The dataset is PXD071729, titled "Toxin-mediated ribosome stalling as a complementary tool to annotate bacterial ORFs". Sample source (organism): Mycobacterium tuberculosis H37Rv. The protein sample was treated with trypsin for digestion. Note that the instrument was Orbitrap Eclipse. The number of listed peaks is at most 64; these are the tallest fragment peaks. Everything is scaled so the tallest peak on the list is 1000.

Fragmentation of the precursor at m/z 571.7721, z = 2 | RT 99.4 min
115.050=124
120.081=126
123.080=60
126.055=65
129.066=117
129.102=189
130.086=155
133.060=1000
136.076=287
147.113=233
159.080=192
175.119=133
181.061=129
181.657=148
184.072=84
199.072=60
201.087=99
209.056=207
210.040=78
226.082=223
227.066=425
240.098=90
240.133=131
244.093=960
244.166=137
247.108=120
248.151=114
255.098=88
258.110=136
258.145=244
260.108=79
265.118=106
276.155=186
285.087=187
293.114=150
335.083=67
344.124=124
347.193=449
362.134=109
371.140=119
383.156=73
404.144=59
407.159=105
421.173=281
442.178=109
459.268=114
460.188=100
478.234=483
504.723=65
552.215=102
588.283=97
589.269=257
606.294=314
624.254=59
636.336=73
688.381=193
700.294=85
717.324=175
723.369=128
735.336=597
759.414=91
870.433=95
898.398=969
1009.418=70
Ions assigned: 147.113 is y1, 244.166 is y2, 636.336 is y6, 723.369 is y7, 870.433 is y8, 129.102 is y1-H2O, 130.086 is y1-NH3, 255.098 is b2-H2O, 120.081 is imm F
Candidate peptides:
#1 (ac)-TEFSSFSAPK [0.90]
Elemental formula: C52H75N11O18 | Monoisotopic mass: 1141.5292 Da | Mass error: +0.4 ppm | Intensity explained: 10% | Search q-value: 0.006 | Order taken from the database: T1-E2, S5-A8
Another precursor seems to contribute: DQYEQMAEK, charge 2, m/z 571.24; its peaks: 244.093 is b2, 276.155 is y2, 347.193 is y3, 407.159 is b3, 478.234 is y4, 606.294 is y5, 735.336 is y6, 898.398 is y7